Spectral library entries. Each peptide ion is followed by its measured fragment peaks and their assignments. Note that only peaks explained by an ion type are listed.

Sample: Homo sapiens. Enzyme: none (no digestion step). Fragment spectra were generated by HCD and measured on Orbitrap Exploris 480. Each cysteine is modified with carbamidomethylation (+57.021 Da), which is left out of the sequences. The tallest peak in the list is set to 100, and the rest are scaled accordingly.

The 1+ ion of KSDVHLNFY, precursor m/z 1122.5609
680.3724 = 100 [b(6)]
567.2896 = 90 [b(5)]
652.3780 = 58 [a(6)]
539.2945 = 50 [a(5)]
941.4857 = 46 [b(8)]
794.4170 = 44 [b(7)]
693.3347 = 44 [y(5)]
251.1500 = 40 [int HL]
110.0713 = 33 [immonium H]
913.4900 = 24 [a(8)]
777.3908 = 23 [b(7)-NH3]
1105.5317 = 21 [p-NH3]
237.1344 = 19 [int VH]
439.1931 = 18 [int SDVH]
549.2783 = 17 [b(5)-H2O]
223.1556 = 15 [int HL-CO]
924.4517 = 15 [b(8)-NH3]
1104.5499 = 13 [p-H2O]
792.4001 = 13 [y(6)]
352.1622 = 13 [int DVH]
512.2620 = 13 [int HLNF]
662.3605 = 13 [b(6)-H2O]
365.1928 = 12 [int HLN]
350.2209 = 12 [int VHL]
676.3101 = 10 [y(5)-NH3]
430.2295 = 9 [b(4)]
465.2440 = 9 [int DVHL]
402.2350 = 9 [a(4)]
331.1621 = 7 [b(3)]
766.4219 = 7 [a(7)]
923.4700 = 6 [b(8)-H2O]
994.4639 = 5 [y(8)]
329.1496 = 5 [y(2)]
907.4369 = 5 [y(7)]
464.2592 = 5 [int VHLN]
228.1337 = 4 [int LN]
776.4019 = 4 [b(7)-H2O]
262.1186 = 4 [int NF]
Posterior probability: 99%

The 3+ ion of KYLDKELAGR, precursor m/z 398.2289
303.1777 = 100 [y(3)]
416.2621 = 99 [y(4)]
545.3044 = 67 [y(5)]
136.0759 = 63 [immonium Y]
175.1193 = 48 [y(1)]
788.4276 = 46 [y(7)]
249.1600 = 40 [int YL-CO]
532.7910 = 29 [y(9) 2+]
232.1402 = 28 [y(2)]
451.2592 = 25 [y(8) 2+]
673.4007 = 24 [y(6)]
244.1287 = 18 [int DK]
337.2008 = 16 [y(6) 2+]
520.2726 = 15 [b(4)]
394.7157 = 14 [y(7) 2+]
527.2917 = 14 [y(5)-H2O]
112.0870 = 14 [immonium R-NH3]
158.0929 = 12 [y(1)-NH3]
523.7830 = 12 [y(9)-H2O 2+]
275.1383 = 10 [b(2)-NH3]
215.1137 = 10 [y(2)-NH3]
286.1524 = 10 [y(3)-NH3]
503.2491 = 9 [b(4)-NH3]
277.1546 = 9 [int YL]
486.2530 = 8 [int LDKE]
901.5180 = 7 [y(8)]
648.3700 = 7 [b(5)]
524.2760 = 7 [y(9)-NH3 2+]
Posterior probability: 99%

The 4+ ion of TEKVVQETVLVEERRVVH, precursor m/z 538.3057
568.8306 = 100 [y(9) 2+]
733.4102 = 73 [y(12) 2+]
668.8873 = 69 [y(11) 2+]
618.3651 = 65 [y(10) 2+]
110.0714 = 45 [immonium H]
203.1030 = 37 [a(2)]
458.2603 = 27 [b(4)]
512.2864 = 26 [y(8) 2+]
789.4302 = 26 [y(13)-NH3 2+ isotope]
788.9286 = 24 [y(13)-NH3 2+]
846.9755 = 24 [y(14) 2+]
797.4362 = 24 [y(13) 2+]
724.4045 = 20 [y(12)-H2O 2+]
231.0976 = 18 [b(2)]
398.2345 = 17 [y(6) 2+]
156.0773 = 16 [y(1)]
557.3317 = 15 [b(5)]
685.3801 = 14 [b(6)]
896.5213 = 12 [y(15) 2+]
449.2418 = 12 [b(8)-H2O 2+]
440.2488 = 12 [b(4)-H2O]
462.7513 = 11 [y(7) 2+]
333.7133 = 10 [y(5) 2+]
640.7074 = 10 [y(16) 3+]
Posterior probability: 99%

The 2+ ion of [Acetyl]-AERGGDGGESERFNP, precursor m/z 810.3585
628.2684 = 100 [b(6)]
992.4426 = 87 [y(9)]
752.8295 = 28 [b(14) 2+]
1221.5133 = 25 [y(12)]
689.3081 = 25 [y(13) 2+]
801.3444 = 25 [p-H2O 2+]
622.2678 = 21 [b(12) 2+]
116.0708 = 19 [y(1)]
399.1996 = 17 [b(3)]
871.3479 = 17 [b(9)]
749.3564 = 15 [y(6)]
1226.5129 = 13 [b(12)-NH3]
1087.4286 = 12 [b(11)]
533.2795 = 12 [y(4)]
120.0804 = 10 [immonium F]
680.7933 = 9 [y(13)-NH3 2+]
114.0549 = 8 [b(1)]
1373.5626 = 7 [b(13)-NH3]
1488.5947 = 7 [b(14)-NH3 isotope]
1487.6029 = 7 [b(14)-NH3]
1164.4989 = 7 [y(11)]
213.0855 = 7 [y(2)-NH3]
878.3948 = 6 [y(7)]
Posterior probability: 99%